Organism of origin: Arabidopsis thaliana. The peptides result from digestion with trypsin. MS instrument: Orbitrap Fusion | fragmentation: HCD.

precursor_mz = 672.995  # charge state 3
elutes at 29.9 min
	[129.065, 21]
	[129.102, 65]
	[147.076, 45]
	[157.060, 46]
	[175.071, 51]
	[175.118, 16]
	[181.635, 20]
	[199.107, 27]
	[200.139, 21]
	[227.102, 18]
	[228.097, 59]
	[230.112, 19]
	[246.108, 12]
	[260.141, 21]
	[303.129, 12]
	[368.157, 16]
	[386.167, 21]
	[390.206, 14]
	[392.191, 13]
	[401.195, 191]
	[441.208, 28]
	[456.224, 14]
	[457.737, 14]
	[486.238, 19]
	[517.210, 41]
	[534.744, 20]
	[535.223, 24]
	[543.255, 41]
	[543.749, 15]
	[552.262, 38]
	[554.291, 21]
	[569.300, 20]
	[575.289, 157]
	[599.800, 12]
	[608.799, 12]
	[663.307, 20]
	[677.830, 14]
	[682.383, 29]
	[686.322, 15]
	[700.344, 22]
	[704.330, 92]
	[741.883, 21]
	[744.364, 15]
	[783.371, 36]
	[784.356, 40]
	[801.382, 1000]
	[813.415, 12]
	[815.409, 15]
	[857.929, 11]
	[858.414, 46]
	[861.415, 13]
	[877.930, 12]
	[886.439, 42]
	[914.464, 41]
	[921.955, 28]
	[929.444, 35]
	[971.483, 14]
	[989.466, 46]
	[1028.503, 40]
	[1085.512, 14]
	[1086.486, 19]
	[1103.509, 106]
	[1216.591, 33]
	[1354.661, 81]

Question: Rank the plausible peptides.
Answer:
1. SSAGTMKPTQNLPEGQQSR (0.99)

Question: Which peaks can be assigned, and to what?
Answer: 175.118 y1 +R | 390.206 y3 +QS | 575.289 y5 +GQ | 704.330 y6 +E | 801.382 y7 +P | 401.195 y7^2+ | 914.464 y8 +L | 457.737 y8^2+ | 1028.503 y9 +N | 1354.661 y12 +PTQ | 677.830 y12^2+ | 741.883 y13^2+ +K | 857.929 y15^2+ +TM | 886.439 y16^2+ +G | 921.955 y17^2+ +A | 175.071 b2 +SS | 246.108 b3 +A | 303.129 b4 +G | 535.223 b6 +TM | 663.307 b7 +K | 861.415 b9 +PT | 989.466 b10 +Q | 1103.509 b11 +N | 552.262 b11^2+ | 1216.591 b12 +L | 608.799 b12^2+ | 686.322 y6-H2O | 783.371 y7-H2O | 784.356 y7-NH3 | 392.191 y7-H2O^2+ | 877.930 y16-NH3^2+ | 157.060 b2-H2O | 228.097 b3-H2O | 386.167 b5-H2O | 517.210 b6-H2O | 486.238 b10-H2O^2+ | 1085.512 b11-H2O | 1086.486 b11-NH3 | 543.255 b11-H2O^2+ | 543.749 b11-NH3^2+ | 599.800 b12-H2O^2+ | 147.076 a2 | 129.065 int(AG) | 199.107 int(PT) | 227.102 int(PE) | 230.112 int(TQ) | 260.141 int(MK) | 441.208 int(PTQN) | 554.291 int(PTQNL)